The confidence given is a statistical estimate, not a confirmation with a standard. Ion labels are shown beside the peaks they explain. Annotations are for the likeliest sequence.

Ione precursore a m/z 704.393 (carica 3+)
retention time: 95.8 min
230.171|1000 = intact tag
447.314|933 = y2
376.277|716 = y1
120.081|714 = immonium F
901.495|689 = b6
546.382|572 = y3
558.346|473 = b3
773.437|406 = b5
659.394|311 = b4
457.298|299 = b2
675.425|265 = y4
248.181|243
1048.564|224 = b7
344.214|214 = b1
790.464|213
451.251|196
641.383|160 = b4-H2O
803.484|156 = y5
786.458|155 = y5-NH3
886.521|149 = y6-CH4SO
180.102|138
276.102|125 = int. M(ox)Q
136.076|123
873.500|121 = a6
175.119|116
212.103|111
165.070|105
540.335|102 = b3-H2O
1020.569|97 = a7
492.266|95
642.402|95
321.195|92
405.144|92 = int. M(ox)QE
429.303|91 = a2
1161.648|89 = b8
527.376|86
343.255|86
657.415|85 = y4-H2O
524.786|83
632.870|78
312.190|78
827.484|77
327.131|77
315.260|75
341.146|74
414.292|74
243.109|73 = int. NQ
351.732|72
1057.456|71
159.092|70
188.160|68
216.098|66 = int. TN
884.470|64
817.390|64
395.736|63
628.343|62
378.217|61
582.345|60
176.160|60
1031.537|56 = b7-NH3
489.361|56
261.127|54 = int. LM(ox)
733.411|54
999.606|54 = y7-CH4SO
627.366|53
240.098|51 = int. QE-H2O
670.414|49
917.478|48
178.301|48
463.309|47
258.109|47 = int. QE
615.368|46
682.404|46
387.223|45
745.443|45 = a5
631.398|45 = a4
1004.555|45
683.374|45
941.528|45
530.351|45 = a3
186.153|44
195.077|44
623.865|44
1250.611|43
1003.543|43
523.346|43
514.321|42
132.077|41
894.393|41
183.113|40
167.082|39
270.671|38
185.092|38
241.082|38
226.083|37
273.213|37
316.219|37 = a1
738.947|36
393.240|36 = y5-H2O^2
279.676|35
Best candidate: (tmt)-NLTTNQFLM(ox)QEVAK(tmt)
Conf.: very strong
Mods: a TMT 6/10/11-plex tag on the N-terminus, oxidation on M9 and a TMT 6/10/11-plex tag on K14
Elemental formula: C87[13C]8H157N21[15N]2O28S
Intensity explained: 67%
Taxon: Mus musculus
Neutral mass: 2110.157 Da

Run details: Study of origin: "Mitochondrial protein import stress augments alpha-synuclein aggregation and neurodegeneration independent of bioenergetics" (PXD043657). Organism(s): Mus musculus. Recorded for this sample: material: spinal cord, Triton X-100 insoluble fraction; extract: 0.5% Triton X-100 insoluble fraction. Enzyme: trypsin. Mass spectrometer used: Orbitrap Fusion Lumos.